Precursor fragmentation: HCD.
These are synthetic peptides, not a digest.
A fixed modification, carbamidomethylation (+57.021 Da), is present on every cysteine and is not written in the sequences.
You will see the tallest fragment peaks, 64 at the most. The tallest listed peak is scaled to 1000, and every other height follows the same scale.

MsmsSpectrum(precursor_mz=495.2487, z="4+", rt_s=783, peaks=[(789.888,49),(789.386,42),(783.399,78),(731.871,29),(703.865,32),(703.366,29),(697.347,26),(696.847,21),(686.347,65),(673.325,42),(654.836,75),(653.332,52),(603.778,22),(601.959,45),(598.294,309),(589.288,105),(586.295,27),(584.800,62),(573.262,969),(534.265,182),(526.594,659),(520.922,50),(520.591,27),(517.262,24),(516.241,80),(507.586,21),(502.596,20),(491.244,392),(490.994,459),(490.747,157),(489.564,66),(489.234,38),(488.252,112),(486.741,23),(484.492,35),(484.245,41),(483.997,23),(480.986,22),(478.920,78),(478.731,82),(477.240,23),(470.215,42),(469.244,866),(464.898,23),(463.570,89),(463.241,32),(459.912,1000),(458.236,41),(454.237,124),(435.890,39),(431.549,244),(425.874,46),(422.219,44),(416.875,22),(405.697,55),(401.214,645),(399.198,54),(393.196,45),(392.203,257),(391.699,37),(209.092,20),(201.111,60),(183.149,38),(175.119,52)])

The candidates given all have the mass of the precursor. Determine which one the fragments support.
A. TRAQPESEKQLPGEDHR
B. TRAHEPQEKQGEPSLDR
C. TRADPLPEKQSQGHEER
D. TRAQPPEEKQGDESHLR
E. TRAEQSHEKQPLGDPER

TRAEQSHEKQPLGDPER, listed as E.

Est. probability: 0.99
Annotated peaks: 175.119 (y1+), 201.111 (y3++), 392.203 (y7++), 399.198 (b10+++), 401.214 (y3+), 405.697 (b7++), 431.549 (b11+++), 435.890 (y11+++), 458.236 (b4+), 464.898 (y12+++), 469.244 (b12+++), 470.215 (b8++), 488.252 (b13+++), 490.747 (p-H2O++++), 490.994 (p-NH3++++), 491.244 (p-NH3++++ iso1), 507.586 (y13+++), 516.241 (y4+), 526.594 (b14+++), 534.265 (b9++), 573.262 (y5+), 584.800 (y10++), 586.295 (b5+), 589.288 (b10-H2O++), 598.294 (b10++), 601.959 (b16+++), 653.332 (y11++), 673.325 (b6+), 686.347 (y6+), 696.847 (y12++), 697.347 (y12++ iso1), 703.366 (b12++), 703.865 (b12++ iso1), 731.871 (b13++), 783.399 (y7+), 789.386 (b14++), 789.888 (b14++ iso1)